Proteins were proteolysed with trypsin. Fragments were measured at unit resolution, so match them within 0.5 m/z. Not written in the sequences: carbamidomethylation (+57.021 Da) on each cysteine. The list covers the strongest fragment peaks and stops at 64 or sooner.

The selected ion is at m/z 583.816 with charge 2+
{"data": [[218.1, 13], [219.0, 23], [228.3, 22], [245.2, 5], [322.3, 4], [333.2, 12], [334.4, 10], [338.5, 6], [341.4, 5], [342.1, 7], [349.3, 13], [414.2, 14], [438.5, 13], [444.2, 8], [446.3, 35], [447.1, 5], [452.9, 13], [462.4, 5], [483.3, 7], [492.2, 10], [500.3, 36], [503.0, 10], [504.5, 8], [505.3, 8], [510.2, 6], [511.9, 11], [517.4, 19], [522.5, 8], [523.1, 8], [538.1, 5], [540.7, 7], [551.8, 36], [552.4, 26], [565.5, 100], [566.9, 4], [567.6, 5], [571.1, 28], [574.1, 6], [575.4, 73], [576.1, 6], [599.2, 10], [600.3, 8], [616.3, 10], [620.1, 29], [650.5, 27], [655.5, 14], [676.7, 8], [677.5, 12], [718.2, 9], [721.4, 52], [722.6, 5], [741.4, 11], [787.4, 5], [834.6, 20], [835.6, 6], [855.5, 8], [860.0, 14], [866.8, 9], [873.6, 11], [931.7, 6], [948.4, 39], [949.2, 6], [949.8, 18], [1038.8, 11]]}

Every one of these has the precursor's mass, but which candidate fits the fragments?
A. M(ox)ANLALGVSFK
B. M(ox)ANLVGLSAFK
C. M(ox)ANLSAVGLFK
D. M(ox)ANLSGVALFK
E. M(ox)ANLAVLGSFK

Chosen: E (M(ox)ANLAVLGSFK).

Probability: 0.99
Fragment ions:
ion	m/z
y7	721.4
y9	948.4
b5-NH3	500.3
y5	551.8
b4	446.3
y6	650.5
b2	219.0
y8	834.6
b5	517.4
y4	438.5
b3	333.2
b9	873.6
b6	616.3
b9-H2O	855.5
y8 isotope	835.6
y9-NH3	931.7
y7 isotope	722.6